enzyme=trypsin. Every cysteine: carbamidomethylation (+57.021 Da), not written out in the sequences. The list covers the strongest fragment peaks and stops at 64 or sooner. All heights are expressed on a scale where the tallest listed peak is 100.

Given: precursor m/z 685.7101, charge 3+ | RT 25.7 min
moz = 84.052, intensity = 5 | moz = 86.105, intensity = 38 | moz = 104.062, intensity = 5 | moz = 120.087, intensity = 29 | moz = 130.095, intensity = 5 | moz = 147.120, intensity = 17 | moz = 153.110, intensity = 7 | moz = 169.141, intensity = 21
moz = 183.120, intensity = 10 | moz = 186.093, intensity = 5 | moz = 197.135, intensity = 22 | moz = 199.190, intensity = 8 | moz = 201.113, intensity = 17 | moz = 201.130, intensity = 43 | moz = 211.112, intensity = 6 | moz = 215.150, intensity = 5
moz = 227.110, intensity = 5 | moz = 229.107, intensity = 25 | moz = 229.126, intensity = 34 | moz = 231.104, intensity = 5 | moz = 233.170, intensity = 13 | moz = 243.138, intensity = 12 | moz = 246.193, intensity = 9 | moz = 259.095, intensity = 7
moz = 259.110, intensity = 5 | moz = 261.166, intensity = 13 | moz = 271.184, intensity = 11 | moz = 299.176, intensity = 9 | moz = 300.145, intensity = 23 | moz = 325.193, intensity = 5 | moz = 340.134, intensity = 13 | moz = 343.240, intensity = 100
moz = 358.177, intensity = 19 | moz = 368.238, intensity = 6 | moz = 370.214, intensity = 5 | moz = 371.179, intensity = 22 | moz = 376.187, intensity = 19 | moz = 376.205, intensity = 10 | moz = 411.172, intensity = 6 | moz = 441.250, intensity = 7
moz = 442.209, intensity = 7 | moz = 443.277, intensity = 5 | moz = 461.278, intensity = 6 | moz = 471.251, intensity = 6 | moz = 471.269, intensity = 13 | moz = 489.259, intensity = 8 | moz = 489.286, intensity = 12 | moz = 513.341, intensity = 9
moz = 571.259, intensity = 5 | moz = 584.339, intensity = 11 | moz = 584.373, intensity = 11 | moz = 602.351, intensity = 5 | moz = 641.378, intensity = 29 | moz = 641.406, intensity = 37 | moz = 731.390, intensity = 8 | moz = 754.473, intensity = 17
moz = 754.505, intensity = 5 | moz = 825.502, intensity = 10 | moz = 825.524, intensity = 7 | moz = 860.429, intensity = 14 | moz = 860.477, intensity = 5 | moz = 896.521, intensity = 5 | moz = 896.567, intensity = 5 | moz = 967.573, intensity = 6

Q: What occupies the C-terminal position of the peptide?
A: Lysine [K].

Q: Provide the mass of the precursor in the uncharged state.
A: Neutral mass = 3 × (m/z − 1.00728) = 2054.108 Da.

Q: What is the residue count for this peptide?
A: Peptide length = 20 residues.

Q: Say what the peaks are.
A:
y3+	343.240
b3-H2O+	358.177
b3+	376.187
int PMAAA	442.209
b4-H2O+	471.251
y5+	513.341
b5-H2O+	584.339
y6+	584.373
b5+	602.351
y7+	641.406
b6+	731.390
y8+	754.473
y9+	825.524
b7+	860.429
y10+	896.567

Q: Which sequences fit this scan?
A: EVFLIEEPMAAAIGAGLPVK
ID confidence: 0.99

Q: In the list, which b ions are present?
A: b3, b5, b6 and b7.

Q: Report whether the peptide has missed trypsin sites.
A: The peptide contains none.